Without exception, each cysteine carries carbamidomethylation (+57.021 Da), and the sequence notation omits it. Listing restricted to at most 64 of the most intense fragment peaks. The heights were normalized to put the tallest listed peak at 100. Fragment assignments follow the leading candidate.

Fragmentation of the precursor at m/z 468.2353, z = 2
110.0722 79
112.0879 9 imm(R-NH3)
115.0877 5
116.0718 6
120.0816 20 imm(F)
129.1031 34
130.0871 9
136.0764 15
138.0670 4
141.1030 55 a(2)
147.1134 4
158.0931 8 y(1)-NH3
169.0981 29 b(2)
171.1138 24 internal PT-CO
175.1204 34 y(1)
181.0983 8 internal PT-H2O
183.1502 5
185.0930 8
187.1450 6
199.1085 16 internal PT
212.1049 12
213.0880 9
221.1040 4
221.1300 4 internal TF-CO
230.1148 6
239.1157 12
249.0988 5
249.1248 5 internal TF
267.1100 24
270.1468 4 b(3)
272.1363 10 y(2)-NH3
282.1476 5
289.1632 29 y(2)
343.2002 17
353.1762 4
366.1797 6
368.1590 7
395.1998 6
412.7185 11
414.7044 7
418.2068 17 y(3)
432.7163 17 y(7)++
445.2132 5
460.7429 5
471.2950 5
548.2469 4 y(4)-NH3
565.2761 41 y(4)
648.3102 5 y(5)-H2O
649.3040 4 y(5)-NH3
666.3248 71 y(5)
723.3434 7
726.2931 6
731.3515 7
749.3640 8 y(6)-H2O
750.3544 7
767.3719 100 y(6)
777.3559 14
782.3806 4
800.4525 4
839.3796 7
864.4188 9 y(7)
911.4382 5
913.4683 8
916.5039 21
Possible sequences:
#1 APTTFENR (confidence 99%)
Modifications: none; Matched intensity: 56%; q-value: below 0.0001; Source protein: Small ribosomal subunit protein eS1 (RPS1, P40910); Location: 34-41; Organism: Candida albicans; Measured neutral mass: 934.456 Da; Order not shown by the fragments: none

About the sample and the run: Organism: Candida albicans. Recorded for this sample: material: isolated mitochondria; extract: FASP trypsin digest. The proteins had been digested by trypsin. Instrument = LTQ Orbitrap Elite; fragmentation = HCD.